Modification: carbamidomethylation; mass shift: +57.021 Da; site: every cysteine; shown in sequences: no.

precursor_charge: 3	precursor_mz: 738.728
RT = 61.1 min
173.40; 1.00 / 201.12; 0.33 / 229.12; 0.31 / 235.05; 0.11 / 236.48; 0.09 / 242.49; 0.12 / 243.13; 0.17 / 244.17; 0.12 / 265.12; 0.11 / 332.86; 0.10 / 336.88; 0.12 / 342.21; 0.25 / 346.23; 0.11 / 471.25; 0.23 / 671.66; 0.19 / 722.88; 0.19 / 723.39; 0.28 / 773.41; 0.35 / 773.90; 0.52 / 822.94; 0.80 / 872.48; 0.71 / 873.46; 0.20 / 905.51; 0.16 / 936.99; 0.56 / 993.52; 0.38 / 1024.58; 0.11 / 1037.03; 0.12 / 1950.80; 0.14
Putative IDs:
  DILEVVTGAGERLDEIM[Oxidation]LPK - probable, 90%
Modified residues: oxidation on M17
Formula: C96H164N24O33S
Explained intensity: 66%
Backbone bonds with an ion: 7 of 19
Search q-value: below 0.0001
From protein: Malyl-CoA lyase (mcl1, A0A0D8FWP4)
Protein positions: 84-103
Protein's organism: Ferrimicrobium acidiphilum
Observed mass: 2213.162 Da
Ions assigned:
- 244.17: y2
- 722.88: y13^2
- 773.41: y14^2
- 822.94: y15^2
- 872.48: y16^2
- 936.99: y17^2
- 993.52: y18^2
- 229.12: b2
- 342.21: b3
- 471.25: b4
- 201.12: a2
- 243.13: int LE
- 723.39: y13^2+i
- 773.90: y14^2+i

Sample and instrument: Source organism: Ferrimicrobium acidiphilum DSM 19497. The sample: strain: DSM 19497; material: cells. Digestion: trypsin. Instrument used: Orbitrap Fusion. Fragmentation used: HCD.